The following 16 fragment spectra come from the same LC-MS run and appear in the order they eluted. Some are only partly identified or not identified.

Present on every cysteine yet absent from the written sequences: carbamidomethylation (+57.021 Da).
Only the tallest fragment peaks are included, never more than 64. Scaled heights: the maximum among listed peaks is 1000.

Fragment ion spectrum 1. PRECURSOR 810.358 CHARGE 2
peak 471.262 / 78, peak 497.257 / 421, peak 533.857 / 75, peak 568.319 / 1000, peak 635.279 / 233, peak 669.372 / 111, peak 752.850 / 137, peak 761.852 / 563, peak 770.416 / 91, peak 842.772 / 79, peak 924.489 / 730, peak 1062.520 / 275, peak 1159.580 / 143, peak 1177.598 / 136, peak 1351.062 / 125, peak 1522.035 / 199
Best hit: TQDPSS[Phospho]PGTTPPQAR, 85% or TQDPS[Phospho]SPGTTPPQAR, 10%
Too few site-determining ions to place the modification firmly.
Calculated monoisotopic mass: 1618.6988 Da
Protein: Chromatin assembly factor 1 subunit B (CHAF1B, Q13112)
Residues: 424-438
Species: Homo sapiens
Order not fixed by the main ion series: T1-S6, P7-G8, P12-R15
Ions assigned (top candidate):
peak 471.262 / 78 [y4], peak 497.257 / 421 [y10-H3PO4++], peak 533.857 / 75 [?], peak 568.319 / 1000 [y5], peak 635.279 / 233 [?], peak 669.372 / 111 [y6], peak 752.850 / 137 [?], peak 761.852 / 563 [?], peak 770.416 / 91 [y7], peak 842.772 / 79 [?], peak 924.489 / 730 [y9], peak 1062.520 / 275 [?], peak 1159.580 / 143 [?], peak 1177.598 / 136 [y12-H3PO4], peak 1351.062 / 125 [?], peak 1522.035 / 199 [?]

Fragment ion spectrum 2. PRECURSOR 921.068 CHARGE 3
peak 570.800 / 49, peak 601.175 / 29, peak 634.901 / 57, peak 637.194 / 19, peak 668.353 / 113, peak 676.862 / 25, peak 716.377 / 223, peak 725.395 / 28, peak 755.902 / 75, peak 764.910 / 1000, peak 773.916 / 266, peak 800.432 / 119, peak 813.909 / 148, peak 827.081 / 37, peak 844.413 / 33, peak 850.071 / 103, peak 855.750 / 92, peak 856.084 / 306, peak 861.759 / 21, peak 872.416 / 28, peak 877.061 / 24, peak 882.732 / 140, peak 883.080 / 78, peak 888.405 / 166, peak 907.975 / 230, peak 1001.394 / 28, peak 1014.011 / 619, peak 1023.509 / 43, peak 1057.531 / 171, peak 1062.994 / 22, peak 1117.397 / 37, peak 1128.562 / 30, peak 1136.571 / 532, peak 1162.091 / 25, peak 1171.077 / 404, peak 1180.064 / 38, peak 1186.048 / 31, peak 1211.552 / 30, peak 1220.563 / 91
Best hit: S[Phospho]HSGTSPDNTAPPPPPPRPQPSHS[Phospho]R, 35% or S[Phospho]HSGTSPDNTAPPPPPPRPQPS[Phospho]HSR, 35% or SHS[Phospho]GTSPDNTAPPPPPPRPQPSHS[Phospho]R, 5% or SHS[Phospho]GTSPDNTAPPPPPPRPQPS[Phospho]HSR, 5%
Too few site-determining ions to place the modification firmly.
Protein: RalBP1-associated Eps domain-containing protein 1 (REPS1, Q96D71)
Residues: 535-559
Species: Homo sapiens
Ions assigned (top candidate):
peak 570.800 / 49 [y10-H3PO4++], peak 601.175 / 29 [?], peak 634.901 / 57 [?], peak 637.194 / 19 [b6], peak 668.353 / 113 [?], peak 676.862 / 25 [?], peak 716.377 / 223 [y13-H3PO4++], peak 725.395 / 28 [?], peak 755.902 / 75 [?], peak 764.910 / 1000 [y14-H3PO4++], peak 773.916 / 266 [?], peak 800.432 / 119 [y15-H3PO4++], peak 813.909 / 148 [y14++], peak 827.081 / 37 [?], peak 844.413 / 33 [?], peak 850.071 / 103 [?], peak 855.750 / 92 [?], peak 856.084 / 306 [?], peak 861.759 / 21 [?], peak 872.416 / 28 [?], peak 877.061 / 24 [?], peak 882.732 / 140 [?], peak 883.080 / 78 [?], peak 888.405 / 166 [parent-H3PO4+++], peak 907.975 / 230 [y17-H3PO4++], peak 1001.394 / 28 [?], peak 1014.011 / 619 [y19-H3PO4++], peak 1023.509 / 43 [?], peak 1057.531 / 171 [y20-H3PO4++], peak 1062.994 / 22 [y19++], peak 1117.397 / 37 [b11-H2O], peak 1128.562 / 30 [?], peak 1136.571 / 532 [y22-H3PO4++], peak 1162.091 / 25 [?], peak 1171.077 / 404 [?], peak 1180.064 / 38 [y23-H3PO4++], peak 1186.048 / 31 [?], peak 1211.552 / 30 [?], peak 1220.563 / 91 [y10-H2O]

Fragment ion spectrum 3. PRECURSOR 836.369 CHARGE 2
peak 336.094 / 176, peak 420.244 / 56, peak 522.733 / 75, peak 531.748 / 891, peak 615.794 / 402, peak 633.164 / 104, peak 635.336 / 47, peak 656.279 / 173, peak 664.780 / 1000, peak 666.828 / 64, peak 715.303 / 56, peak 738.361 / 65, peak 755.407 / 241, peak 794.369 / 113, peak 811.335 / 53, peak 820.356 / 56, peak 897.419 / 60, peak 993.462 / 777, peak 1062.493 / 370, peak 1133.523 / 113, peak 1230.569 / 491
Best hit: ELTPAS[Phospho]PTCTNSVSK, 99%
Calculated monoisotopic mass: 1670.7223 Da
Protein: DNA excision repair protein ERCC-5 (ERCC5, P28715)
Residues: 521-535
Species: Homo sapiens
Order not fixed by the main ion series: E1-L2, P4-S6, P7-C9, T10-N11, S12-K15
Ions assigned:
peak 336.094 / 176 [internal-PAS[Phospho]], peak 420.244 / 56 [y4], peak 522.733 / 75 [?], peak 531.748 / 891 [y10-H3PO4++], peak 615.794 / 402 [y12-H3PO4++], peak 633.164 / 104 [?], peak 635.336 / 47 [y6], peak 656.279 / 173 [?], peak 664.780 / 1000 [y12++], peak 666.828 / 64 [?], peak 715.303 / 56 [y13++], peak 738.361 / 65 [?], peak 755.407 / 241 [?], peak 794.369 / 113 [?], peak 811.335 / 53 [?], peak 820.356 / 56 [?], peak 897.419 / 60 [?], peak 993.462 / 777 [y9], peak 1062.493 / 370 [y10-H3PO4], peak 1133.523 / 113 [y11-H3PO4], peak 1230.569 / 491 [y12-H3PO4]

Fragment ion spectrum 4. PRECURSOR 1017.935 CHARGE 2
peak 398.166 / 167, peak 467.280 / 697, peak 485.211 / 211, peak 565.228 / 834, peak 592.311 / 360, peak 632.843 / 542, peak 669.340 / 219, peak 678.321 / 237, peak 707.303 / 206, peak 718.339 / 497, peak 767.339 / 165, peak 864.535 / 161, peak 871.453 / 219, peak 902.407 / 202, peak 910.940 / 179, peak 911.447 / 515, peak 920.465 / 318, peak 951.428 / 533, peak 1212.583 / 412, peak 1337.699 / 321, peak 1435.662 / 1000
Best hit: QNTASPGS[Phospho]PVNSHLPGS[Phospho]PK, 90%
Calculated monoisotopic mass: 2033.8609 Da
Protein: PH and SEC7 domain-containing protein 4 (PSD4, Q8NDX1)
Residues: 127-145
Species: Homo sapiens
Order not fixed by the main ion series: Q1-S5, P6-S8, P9-N11, S12-H13, P15-K19
Ions assigned:
peak 398.166 / 167 [b4-NH3], peak 467.280 / 697 [?], peak 485.211 / 211 [?], peak 565.228 / 834 [y5], peak 592.311 / 360 [?], peak 632.843 / 542 [?], peak 669.340 / 219 [?], peak 678.321 / 237 [y6], peak 707.303 / 206 [?], peak 718.339 / 497 [y14-H3PO4++], peak 767.339 / 165 [y14++], peak 864.535 / 161 [?], peak 871.453 / 219 [?], peak 902.407 / 202 [y8], peak 910.940 / 179 [?], peak 911.447 / 515 [?], peak 920.465 / 318 [?], peak 951.428 / 533 [?], peak 1212.583 / 412 [y11], peak 1337.699 / 321 [?], peak 1435.662 / 1000 [y14-H3PO4]

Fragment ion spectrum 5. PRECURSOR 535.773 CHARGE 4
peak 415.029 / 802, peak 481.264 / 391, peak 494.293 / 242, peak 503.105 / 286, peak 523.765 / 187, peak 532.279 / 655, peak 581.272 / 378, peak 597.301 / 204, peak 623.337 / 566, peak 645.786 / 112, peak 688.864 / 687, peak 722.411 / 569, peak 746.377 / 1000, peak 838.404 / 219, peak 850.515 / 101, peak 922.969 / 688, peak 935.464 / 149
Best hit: KPSAS[Phospho]ERLPDEKVELFSK, 45% or KPS[Phospho]ASERLPDEKVELFSK, 45%
Too few site-determining ions to place the modification firmly.
Protein: Pericentriolar material 1 protein (PCM1, Q15154)
Residues: 382-399
Species: Homo sapiens
Ions assigned (top candidate):
peak 415.029 / 802 [?], peak 481.264 / 391 [y8-H2O++], peak 494.293 / 242 [y4], peak 503.105 / 286 [?], peak 523.765 / 187 [b9++], peak 532.279 / 655 [b10-H3PO4++], peak 581.272 / 378 [b10++], peak 597.301 / 204 [?], peak 623.337 / 566 [y5], peak 645.786 / 112 [b11++], peak 688.864 / 687 [?], peak 722.411 / 569 [y6], peak 746.377 / 1000 [?], peak 838.404 / 219 [?], peak 850.515 / 101 [y7], peak 922.969 / 688 [?], peak 935.464 / 149 [?]

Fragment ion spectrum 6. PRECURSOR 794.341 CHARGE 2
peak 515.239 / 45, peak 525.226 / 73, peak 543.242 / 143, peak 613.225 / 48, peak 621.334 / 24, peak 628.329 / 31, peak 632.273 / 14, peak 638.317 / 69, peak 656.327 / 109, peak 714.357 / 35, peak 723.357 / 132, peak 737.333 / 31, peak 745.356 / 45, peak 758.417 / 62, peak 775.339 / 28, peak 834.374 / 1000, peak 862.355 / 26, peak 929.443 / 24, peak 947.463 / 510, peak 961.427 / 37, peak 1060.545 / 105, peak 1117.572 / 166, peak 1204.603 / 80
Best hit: S[Phospho]ESSGILPNTTDMR, 70% or SES[Phospho]SGILPNTTDMR, 15%
Too few site-determining ions to place the modification firmly.
Protein: A-kinase anchor protein 1, mitochondrial (AKAP1, Q92667)
Residues: 105-118
Species: Homo sapiens
Ions assigned (top candidate):
peak 515.239 / 45 [?], peak 525.226 / 73 [?], peak 543.242 / 143 [b6-H3PO4], peak 613.225 / 48 [?], peak 621.334 / 24 [?], peak 628.329 / 31 [?], peak 632.273 / 14 [?], peak 638.317 / 69 [?], peak 656.327 / 109 [b7-H3PO4], peak 714.357 / 35 [?], peak 723.357 / 132 [?], peak 737.333 / 31 [y6], peak 745.356 / 45 [parent-H3PO4++], peak 758.417 / 62 [?], peak 775.339 / 28 [?], peak 834.374 / 1000 [y7], peak 862.355 / 26 [?], peak 929.443 / 24 [y8-H2O], peak 947.463 / 510 [y8], peak 961.427 / 37 [?], peak 1060.545 / 105 [y9], peak 1117.572 / 166 [y10], peak 1204.603 / 80 [y11]

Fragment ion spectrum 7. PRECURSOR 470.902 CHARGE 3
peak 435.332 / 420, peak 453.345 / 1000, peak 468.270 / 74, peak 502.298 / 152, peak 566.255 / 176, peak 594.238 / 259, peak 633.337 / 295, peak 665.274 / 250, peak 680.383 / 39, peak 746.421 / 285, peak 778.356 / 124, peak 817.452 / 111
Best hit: RGS[Phospho]NVALMLDVR, 90%
Calculated monoisotopic mass: 1409.6850 Da
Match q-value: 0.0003
Protein: Tyrosine-protein phosphatase non-receptor type 7 (PTPN7, P35236)
Residues: 42-53
Species: Homo sapiens
Order not fixed by the main ion series: R1-V5, L9-R12
Ions assigned:
peak 435.332 / 420 [?], peak 453.345 / 1000 [?], peak 468.270 / 74 [?], peak 502.298 / 152 [y4], peak 566.255 / 176 [?], peak 594.238 / 259 [b5], peak 633.337 / 295 [y5], peak 665.274 / 250 [b6], peak 680.383 / 39 [b7-H3PO4], peak 746.421 / 285 [y6], peak 778.356 / 124 [b7], peak 817.452 / 111 [y7]

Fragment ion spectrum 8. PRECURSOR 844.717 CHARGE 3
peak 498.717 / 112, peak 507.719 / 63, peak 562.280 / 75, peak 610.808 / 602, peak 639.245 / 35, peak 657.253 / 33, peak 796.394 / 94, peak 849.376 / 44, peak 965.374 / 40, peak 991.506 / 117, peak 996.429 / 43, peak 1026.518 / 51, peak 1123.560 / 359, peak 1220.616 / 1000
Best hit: FHDTSS[Phospho]PLM[Oxidation]VTPPSAEAHWAVR, 55% or FHDTS[Phospho]SPLM[Oxidation]VTPPSAEAHWAVR, 15% or FHDT[Phospho]SSPLM[Oxidation]VTPPSAEAHWAVR, 10% or FHDTSSPLM[Oxidation]VT[Phospho]PPSAEAHWAVR, 5%
Too few site-determining ions to place the modification firmly.
Protein: Epidermal growth factor receptor substrate 15-like 1 (EPS15L1, Q9UBC2)
Residues: 103-124
Species: Homo sapiens
Ions assigned (top candidate):
peak 498.717 / 112 [?], peak 507.719 / 63 [b9-H3PO4++], peak 562.280 / 75 [y10++], peak 610.808 / 602 [y11++], peak 639.245 / 35 [?], peak 657.253 / 33 [b6-H3PO4], peak 796.394 / 94 [?], peak 849.376 / 44 [?], peak 965.374 / 40 [b8], peak 991.506 / 117 [?], peak 996.429 / 43 [?], peak 1026.518 / 51 [y9], peak 1123.560 / 359 [y10], peak 1220.616 / 1000 [y11]

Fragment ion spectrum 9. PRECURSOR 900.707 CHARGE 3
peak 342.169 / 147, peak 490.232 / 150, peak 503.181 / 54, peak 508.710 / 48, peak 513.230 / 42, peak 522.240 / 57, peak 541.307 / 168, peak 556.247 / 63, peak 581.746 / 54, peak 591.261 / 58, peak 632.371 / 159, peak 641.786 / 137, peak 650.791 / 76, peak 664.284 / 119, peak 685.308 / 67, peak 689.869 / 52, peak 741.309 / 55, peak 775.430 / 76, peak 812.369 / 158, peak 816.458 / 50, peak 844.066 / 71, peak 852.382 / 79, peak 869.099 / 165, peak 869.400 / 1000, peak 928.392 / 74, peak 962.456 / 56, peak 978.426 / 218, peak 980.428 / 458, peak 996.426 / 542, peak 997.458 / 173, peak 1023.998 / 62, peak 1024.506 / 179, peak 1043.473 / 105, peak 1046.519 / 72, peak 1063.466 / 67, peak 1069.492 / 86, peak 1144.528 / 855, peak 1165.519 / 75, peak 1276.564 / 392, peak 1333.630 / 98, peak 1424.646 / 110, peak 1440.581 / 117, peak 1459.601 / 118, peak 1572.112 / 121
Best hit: FGHVDQENS[Phospho]PSFMFQGSSNTEFK, 80% or FGHVDQENSPS[Phospho]FMFQGSSNTEFK, 10%
Too few site-determining ions to place the modification firmly.
Protein: E3 SUMO-protein ligase RanBP2 (RANBP2, P49792)
Residues: 1861-1883
Species: Homo sapiens
Ions assigned (top candidate):
peak 342.169 / 147 [?], peak 490.232 / 150 [y9-H2O++], peak 503.181 / 54 [?], peak 508.710 / 48 [?], peak 513.230 / 42 [?], peak 522.240 / 57 [?], peak 541.307 / 168 [?], peak 556.247 / 63 [b5], peak 581.746 / 54 [?], peak 591.261 / 58 [?], peak 632.371 / 159 [?], peak 641.786 / 137 [?], peak 650.791 / 76 [?], peak 664.284 / 119 [b12-H3PO4++], peak 685.308 / 67 [?], peak 689.869 / 52 [?], peak 741.309 / 55 [?], peak 775.430 / 76 [?], peak 812.369 / 158 [?], peak 816.458 / 50 [?], peak 844.066 / 71 [?], peak 852.382 / 79 [?], peak 869.099 / 165 [?], peak 869.400 / 1000 [y8], peak 928.392 / 74 [?], peak 962.456 / 56 [?], peak 978.426 / 218 [?], peak 980.428 / 458 [y9-NH3], peak 996.426 / 542 [b9-H3PO4], peak 997.458 / 173 [y9], peak 1023.998 / 62 [?], peak 1024.506 / 179 [?], peak 1043.473 / 105 [?], peak 1046.519 / 72 [?], peak 1063.466 / 67 [?], peak 1069.492 / 86 [?], peak 1144.528 / 855 [y10], peak 1165.519 / 75 [?], peak 1276.564 / 392 [?], peak 1333.630 / 98 [?], peak 1424.646 / 110 [?], peak 1440.581 / 117 [?], peak 1459.601 / 118 [?], peak 1572.112 / 121 [?]

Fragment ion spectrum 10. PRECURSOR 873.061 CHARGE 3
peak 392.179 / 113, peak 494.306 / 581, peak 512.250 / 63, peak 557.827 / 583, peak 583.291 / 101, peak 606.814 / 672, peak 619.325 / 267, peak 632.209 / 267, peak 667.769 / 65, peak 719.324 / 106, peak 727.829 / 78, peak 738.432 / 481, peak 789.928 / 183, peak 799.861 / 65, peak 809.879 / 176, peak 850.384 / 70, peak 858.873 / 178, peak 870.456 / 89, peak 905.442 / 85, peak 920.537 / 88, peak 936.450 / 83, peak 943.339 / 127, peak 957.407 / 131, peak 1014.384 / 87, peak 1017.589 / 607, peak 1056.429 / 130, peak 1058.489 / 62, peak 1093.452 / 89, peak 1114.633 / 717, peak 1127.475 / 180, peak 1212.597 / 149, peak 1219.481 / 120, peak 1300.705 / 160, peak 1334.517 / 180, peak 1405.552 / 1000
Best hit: YDLANQDHMMDAPPLS[Phospho]PFPHIK, 90%
Calculated monoisotopic mass: 2616.1542 Da
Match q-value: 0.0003
Protein: Retinoblastoma-like protein 1 (RBL1, P28749)
Residues: 949-970
Species: Homo sapiens
Order not fixed by the main ion series: Y1-L3, A4-H8, P13-L15, P17-F18, P19-K22
Ions assigned:
peak 392.179 / 113 [b3], peak 494.306 / 581 [y4], peak 512.250 / 63 [?], peak 557.827 / 583 [y10-H3PO4++], peak 583.291 / 101 [?], peak 606.814 / 672 [y10++], peak 619.325 / 267 [?], peak 632.209 / 267 [?], peak 667.769 / 65 [b11++], peak 719.324 / 106 [?], peak 727.829 / 78 [?], peak 738.432 / 481 [y6], peak 789.928 / 183 [?], peak 799.861 / 65 [?], peak 809.879 / 176 [?], peak 850.384 / 70 [?], peak 858.873 / 178 [?], peak 870.456 / 89 [?], peak 905.442 / 85 [y7], peak 920.537 / 88 [y8-H3PO4], peak 936.450 / 83 [?], peak 943.339 / 127 [?], peak 957.407 / 131 [b8], peak 1014.384 / 87 [?], peak 1017.589 / 607 [y9-H3PO4], peak 1056.429 / 130 [?], peak 1058.489 / 62 [?], peak 1093.452 / 89 [?], peak 1114.633 / 717 [y10-H3PO4], peak 1127.475 / 180 [?], peak 1212.597 / 149 [y10], peak 1219.481 / 120 [b10], peak 1300.705 / 160 [y12-H3PO4], peak 1334.517 / 180 [b11], peak 1405.552 / 1000 [b12]

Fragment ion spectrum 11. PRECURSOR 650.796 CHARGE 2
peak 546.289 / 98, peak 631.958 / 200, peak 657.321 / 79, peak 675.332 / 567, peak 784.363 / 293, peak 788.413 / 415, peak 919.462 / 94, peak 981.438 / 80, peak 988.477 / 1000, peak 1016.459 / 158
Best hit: TLS[Phospho]MIEEEIR, 95%
Calculated monoisotopic mass: 1299.5782 Da
Protein: PALM2-AKAP2 fusion protein (PALM2AKAP2, Q9Y2D5)
Residues: 949-958
Species: Homo sapiens
Order not fixed by the main ion series: T1-S3, E7-R10
Ions assigned:
peak 546.289 / 98 [y4], peak 631.958 / 200 [?], peak 657.321 / 79 [b6-H3PO4], peak 675.332 / 567 [y5], peak 784.363 / 293 [?], peak 788.413 / 415 [y6], peak 919.462 / 94 [y7], peak 981.438 / 80 [?], peak 988.477 / 1000 [y8-H3PO4], peak 1016.459 / 158 [?]

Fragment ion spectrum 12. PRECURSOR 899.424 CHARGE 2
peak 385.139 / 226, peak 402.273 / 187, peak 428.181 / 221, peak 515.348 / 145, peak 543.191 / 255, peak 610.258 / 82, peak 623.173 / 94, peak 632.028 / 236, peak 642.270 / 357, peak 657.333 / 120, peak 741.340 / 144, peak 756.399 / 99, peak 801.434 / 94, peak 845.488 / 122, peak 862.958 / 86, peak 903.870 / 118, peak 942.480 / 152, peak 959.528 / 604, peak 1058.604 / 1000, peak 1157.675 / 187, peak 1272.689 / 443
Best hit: S[Phospho]ATDADVVNSGWLVVGK, 55% or SAT[Phospho]DADVVNSGWLVVGK, 30%
Too few site-determining ions to place the modification firmly.
Protein: Golgi-specific brefeldin A-resistance guanine nucleotide exchange factor 1 (GBF1, Q92538)
Residues: 1336-1352
Species: Homo sapiens
Ions assigned (top candidate):
peak 385.139 / 226 [?], peak 402.273 / 187 [y4], peak 428.181 / 221 [b5-H3PO4], peak 515.348 / 145 [y5], peak 543.191 / 255 [?], peak 610.258 / 82 [?], peak 623.173 / 94 [b6-H2O], peak 632.028 / 236 [?], peak 642.270 / 357 [b7-H3PO4], peak 657.333 / 120 [?], peak 741.340 / 144 [b8-H3PO4], peak 756.399 / 99 [?], peak 801.434 / 94 [?], peak 845.488 / 122 [y8], peak 862.958 / 86 [?], peak 903.870 / 118 [?], peak 942.480 / 152 [?], peak 959.528 / 604 [y9], peak 1058.604 / 1000 [y10], peak 1157.675 / 187 [y11], peak 1272.689 / 443 [y12]

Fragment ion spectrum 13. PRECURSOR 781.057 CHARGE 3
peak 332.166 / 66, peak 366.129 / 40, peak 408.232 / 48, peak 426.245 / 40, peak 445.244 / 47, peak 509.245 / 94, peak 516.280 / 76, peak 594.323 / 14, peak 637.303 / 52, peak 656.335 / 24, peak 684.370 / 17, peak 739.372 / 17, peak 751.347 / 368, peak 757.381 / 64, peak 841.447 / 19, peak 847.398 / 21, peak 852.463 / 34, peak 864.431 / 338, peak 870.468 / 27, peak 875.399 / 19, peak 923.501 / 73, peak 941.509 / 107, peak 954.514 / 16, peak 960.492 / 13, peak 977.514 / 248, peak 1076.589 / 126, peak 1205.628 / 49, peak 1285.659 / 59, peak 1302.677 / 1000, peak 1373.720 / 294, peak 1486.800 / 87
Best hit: SVVGT[Phospho]PAYLAPEVLLNQGYNR, 70% or S[Phospho]VVGTPAYLAPEVLLNQGYNR, 30%
Too few site-determining ions to place the modification firmly.
Protein: Serine/threonine-protein kinase D2 (PRKD2, Q9BZL6)
Residues: 710-730
Species: Homo sapiens
Ions assigned (top candidate):
peak 332.166 / 66 [?], peak 366.129 / 40 [?], peak 408.232 / 48 [?], peak 426.245 / 40 [?], peak 445.244 / 47 [internal-PAYL], peak 509.245 / 94 [y4], peak 516.280 / 76 [internal-PAYLA], peak 594.323 / 14 [b7-H3PO4], peak 637.303 / 52 [y5], peak 656.335 / 24 [?], peak 684.370 / 17 [?], peak 739.372 / 17 [?], peak 751.347 / 368 [y6], peak 757.381 / 64 [b8-H3PO4], peak 841.447 / 19 [?], peak 847.398 / 21 [y7-NH3], peak 852.463 / 34 [?], peak 864.431 / 338 [y7], peak 870.468 / 27 [b9-H3PO4], peak 875.399 / 19 [?], peak 923.501 / 73 [?], peak 941.509 / 107 [b10-H3PO4], peak 954.514 / 16 [?], peak 960.492 / 13 [y8-NH3], peak 977.514 / 248 [y8], peak 1076.589 / 126 [y9], peak 1205.628 / 49 [y10], peak 1285.659 / 59 [y11-NH3], peak 1302.677 / 1000 [y11], peak 1373.720 / 294 [y12], peak 1486.800 / 87 [y13]

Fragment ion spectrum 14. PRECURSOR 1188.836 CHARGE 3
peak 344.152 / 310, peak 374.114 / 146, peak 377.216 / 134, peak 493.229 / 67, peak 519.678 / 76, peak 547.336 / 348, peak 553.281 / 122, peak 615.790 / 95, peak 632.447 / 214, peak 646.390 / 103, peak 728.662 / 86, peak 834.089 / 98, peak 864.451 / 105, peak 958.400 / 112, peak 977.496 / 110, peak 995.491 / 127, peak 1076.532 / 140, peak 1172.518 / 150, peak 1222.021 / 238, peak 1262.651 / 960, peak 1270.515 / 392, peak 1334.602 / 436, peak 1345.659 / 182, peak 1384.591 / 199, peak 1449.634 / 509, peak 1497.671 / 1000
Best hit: VDEEPLNLDWGEDHDS[Phospho]ALDEEEDDAVGLVMK, 90%
Calculated monoisotopic mass: 3563.4811 Da
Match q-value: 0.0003
Protein: DmX-like protein 2 (DMXL2, Q8TDJ6)
Residues: 1969-1999
Species: Homo sapiens
Order not fixed by the main ion series: V1-N7, L8-D9, W10-H14, D15-L18, E22-A25, G27-L28, V29-K31
Ions assigned:
peak 344.152 / 310 [?], peak 374.114 / 146 [?], peak 377.216 / 134 [y3], peak 493.229 / 67 [?], peak 519.678 / 76 [?], peak 547.336 / 348 [y5], peak 553.281 / 122 [?], peak 615.790 / 95 [?], peak 632.447 / 214 [?], peak 646.390 / 103 [y6], peak 728.662 / 86 [?], peak 834.089 / 98 [?], peak 864.451 / 105 [?], peak 958.400 / 112 [y17++], peak 977.496 / 110 [?], peak 995.491 / 127 [?], peak 1076.532 / 140 [y10], peak 1172.518 / 150 [?], peak 1222.021 / 238 [?], peak 1262.651 / 960 [?], peak 1270.515 / 392 [y22++], peak 1334.602 / 436 [y12], peak 1345.659 / 182 [?], peak 1384.591 / 199 [y24++], peak 1449.634 / 509 [y13], peak 1497.671 / 1000 [y27-H3PO4++]

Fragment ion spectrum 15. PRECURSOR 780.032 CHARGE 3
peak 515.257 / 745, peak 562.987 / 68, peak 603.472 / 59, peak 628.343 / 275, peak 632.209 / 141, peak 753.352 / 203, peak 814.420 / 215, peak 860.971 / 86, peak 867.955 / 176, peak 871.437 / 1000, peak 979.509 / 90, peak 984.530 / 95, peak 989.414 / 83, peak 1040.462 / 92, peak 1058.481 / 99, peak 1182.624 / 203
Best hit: GDLS[Phospho]PSSLTSMPTLGWLPENR, 45% or GDLSPSSLTS[Phospho]MPTLGWLPENR, 15% or GDLSPS[Phospho]SLTSMPTLGWLPENR, 10% or GDLSPSS[Phospho]LTSMPTLGWLPENR, 10%
Too few site-determining ions to place the modification firmly.
Protein: Microtubule organization protein AKNA (AKNA, Q7Z591)
Residues: 531-551
Species: Homo sapiens
Ions assigned (top candidate):
peak 515.257 / 745 [y4], peak 562.987 / 68 [?], peak 603.472 / 59 [?], peak 628.343 / 275 [y5], peak 632.209 / 141 [?], peak 753.352 / 203 [?], peak 814.420 / 215 [y6], peak 860.971 / 86 [?], peak 867.955 / 176 [?], peak 871.437 / 1000 [y7], peak 979.509 / 90 [?], peak 984.530 / 95 [y8], peak 989.414 / 83 [?], peak 1040.462 / 92 [?], peak 1058.481 / 99 [b11-H3PO4], peak 1182.624 / 203 [y10]

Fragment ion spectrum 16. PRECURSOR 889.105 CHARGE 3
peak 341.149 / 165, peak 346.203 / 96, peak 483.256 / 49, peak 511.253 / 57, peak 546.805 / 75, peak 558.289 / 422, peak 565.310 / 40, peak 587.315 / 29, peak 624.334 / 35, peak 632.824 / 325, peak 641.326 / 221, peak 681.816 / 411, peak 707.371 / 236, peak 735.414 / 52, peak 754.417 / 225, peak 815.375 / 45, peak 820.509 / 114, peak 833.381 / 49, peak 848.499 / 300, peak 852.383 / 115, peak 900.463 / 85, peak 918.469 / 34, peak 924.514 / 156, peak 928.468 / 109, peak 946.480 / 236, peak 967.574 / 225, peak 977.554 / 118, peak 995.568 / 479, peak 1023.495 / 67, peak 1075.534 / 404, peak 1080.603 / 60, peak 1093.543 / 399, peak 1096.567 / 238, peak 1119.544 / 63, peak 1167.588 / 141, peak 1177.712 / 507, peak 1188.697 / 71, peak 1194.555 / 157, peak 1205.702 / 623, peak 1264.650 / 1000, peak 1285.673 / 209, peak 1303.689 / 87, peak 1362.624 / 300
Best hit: ERPIS[Phospho]LGIFPLPAGDGLLT[Phospho]PDAQK, 99%
Calculated monoisotopic mass: 2664.2965 Da
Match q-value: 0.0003
Protein: C-Jun-amino-terminal kinase-interacting protein 4 (SPAG9, O60271)
Residues: 199-222
Species: Homo sapiens
Order not fixed by the main ion series: E1-G7, P10-L11, P12-A13, G14-L17, L18-T19, P20-D21, A22-K24
Ions assigned:
peak 341.149 / 165 [?], peak 346.203 / 96 [y3], peak 483.256 / 49 [?], peak 511.253 / 57 [internal-PAGDGL], peak 546.805 / 75 [b10-H3PO4++], peak 558.289 / 422 [y5], peak 565.310 / 40 [b5-H3PO4], peak 587.315 / 29 [?], peak 624.334 / 35 [?], peak 632.824 / 325 [y13-H3PO4++], peak 641.326 / 221 [y6-H3PO4], peak 681.816 / 411 [y13++], peak 707.371 / 236 [?], peak 735.414 / 52 [b7-H3PO4], peak 754.417 / 225 [y7-H3PO4], peak 815.375 / 45 [b7-H2O], peak 820.509 / 114 [?], peak 833.381 / 49 [b7], peak 848.499 / 300 [b8-H3PO4], peak 852.383 / 115 [y7], peak 900.463 / 85 [?], peak 918.469 / 34 [?], peak 924.514 / 156 [y9-H3PO4], peak 928.468 / 109 [b8-H2O], peak 946.480 / 236 [b8], peak 967.574 / 225 [?], peak 977.554 / 118 [?], peak 995.568 / 479 [b9-H3PO4], peak 1023.495 / 67 [?], peak 1075.534 / 404 [b9-H2O], peak 1080.603 / 60 [?], peak 1093.543 / 399 [b9], peak 1096.567 / 238 [y11-H3PO4], peak 1119.544 / 63 [?], peak 1167.588 / 141 [y12-H3PO4], peak 1177.712 / 507 [?], peak 1188.697 / 71 [?], peak 1194.555 / 157 [y11], peak 1205.702 / 623 [b11-H3PO4], peak 1264.650 / 1000 [y13-H3PO4], peak 1285.673 / 209 [b11-H2O], peak 1303.689 / 87 [b11], peak 1362.624 / 300 [y13]

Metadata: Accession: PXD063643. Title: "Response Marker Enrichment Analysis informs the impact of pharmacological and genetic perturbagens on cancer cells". Sampled organism(s): Homo sapiens. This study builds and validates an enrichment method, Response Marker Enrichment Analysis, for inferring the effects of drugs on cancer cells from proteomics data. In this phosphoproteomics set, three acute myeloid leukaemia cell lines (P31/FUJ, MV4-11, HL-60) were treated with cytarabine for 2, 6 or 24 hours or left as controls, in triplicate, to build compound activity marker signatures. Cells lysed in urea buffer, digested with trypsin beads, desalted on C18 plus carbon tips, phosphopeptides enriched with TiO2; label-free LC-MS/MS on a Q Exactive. Sample conditions: strain: MV4-11; material: acute myeloid leukaemia cell line cells; health: acute myeloid leukaemia; treatment: cytarabine; dose: 2 µM; time: 2 h; extract: phosphopeptide enrichment (TiO2). The proteins were cleaved with trypsin. MS instrument: Q Exactive.